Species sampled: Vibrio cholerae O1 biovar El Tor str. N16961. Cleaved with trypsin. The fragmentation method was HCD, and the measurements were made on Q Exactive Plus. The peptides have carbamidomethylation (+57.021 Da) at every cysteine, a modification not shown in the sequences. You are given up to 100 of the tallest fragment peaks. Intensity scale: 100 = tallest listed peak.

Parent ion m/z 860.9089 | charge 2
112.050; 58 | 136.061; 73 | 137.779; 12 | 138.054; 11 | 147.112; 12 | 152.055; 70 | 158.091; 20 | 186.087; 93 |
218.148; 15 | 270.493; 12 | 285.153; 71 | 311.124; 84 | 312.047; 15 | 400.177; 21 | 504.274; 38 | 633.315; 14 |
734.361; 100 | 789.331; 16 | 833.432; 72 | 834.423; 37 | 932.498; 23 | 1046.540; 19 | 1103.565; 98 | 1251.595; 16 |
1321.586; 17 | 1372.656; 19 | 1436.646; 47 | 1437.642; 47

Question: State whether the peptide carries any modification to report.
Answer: Yes. Modification(s): oxidation on M6.

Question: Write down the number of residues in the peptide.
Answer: It has 17 residues.

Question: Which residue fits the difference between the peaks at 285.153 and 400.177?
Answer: A gap of 115.024 fits aspartate (D), residue mass 115.027.

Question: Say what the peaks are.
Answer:
  147.112 y1
  218.148 y2
  504.274 y5
  633.315 y6
  734.361 y7
  833.432 y8
  932.498 y9
  1046.540 y10
  1103.565 y11
  1436.646 y14
  186.087 b2
  285.153 b3
  400.177 b4
  1372.656 y14-CH4SO
  158.091 a2
  1437.642 y14 isotope

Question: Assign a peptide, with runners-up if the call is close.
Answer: NAVDAM(+15.99)GNVVTETNAAK (confidence 0.99)